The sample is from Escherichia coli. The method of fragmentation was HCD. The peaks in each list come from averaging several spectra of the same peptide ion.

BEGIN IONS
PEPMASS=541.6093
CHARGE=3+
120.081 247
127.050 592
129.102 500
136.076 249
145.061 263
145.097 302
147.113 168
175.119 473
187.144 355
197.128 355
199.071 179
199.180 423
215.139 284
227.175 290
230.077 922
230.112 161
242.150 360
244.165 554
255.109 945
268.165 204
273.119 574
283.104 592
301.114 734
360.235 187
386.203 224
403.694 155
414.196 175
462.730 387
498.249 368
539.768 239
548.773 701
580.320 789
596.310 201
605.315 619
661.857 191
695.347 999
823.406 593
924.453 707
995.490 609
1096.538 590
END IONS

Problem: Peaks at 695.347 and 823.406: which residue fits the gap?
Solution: The match is glutamine (Q): gap 128.059, residue mass 128.059.

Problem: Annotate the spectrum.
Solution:
- 175.12: y1 +R
- 360.24: y3 +GK
- 580.32: y5 +GY
- 695.35: y6 +N[Deamidated]
- 823.41: y7 +Q
- 924.45: y8 +T
- 462.73: y8^2
- 995.49: y9 +A
- 498.25: y9^2
- 1096.54: y10 +T
- 548.77: y10^2
- 605.32: y11^2 +L
- 661.86: y12^2 +I
- 230.08: b3 +GDG
- 301.11: b4 +A
- 414.20: b5 +I
- 403.69: y7-NH3^2
- 539.77: y10-H2O^2
- 596.31: y11-H2O^2
- 283.10: b4-H2O
- 145.06: a2
- 273.12: a4
- 386.20: a5
- 187.14: LT-CO internal
- 197.13: LT-H2O internal
- 199.18: IL-CO internal
- 215.14: LT internal
- 227.18: IL internal
- 230.11: TQ internal
- 242.15: GAI internal
- 136.08: Imm-Y

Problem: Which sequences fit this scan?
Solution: GDGAILTATQN[Deamidated]GYGKR - near certain, 99%

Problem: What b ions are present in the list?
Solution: b3, b4 and b5.

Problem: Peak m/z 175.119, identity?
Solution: The ion observed at m/z 175.119 is y1. It represents the last residue (R), charge 1+.

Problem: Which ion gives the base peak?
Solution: At m/z 695.347 the ion is y6, which denotes the last 6 residues (NGYGKR), charge 1+.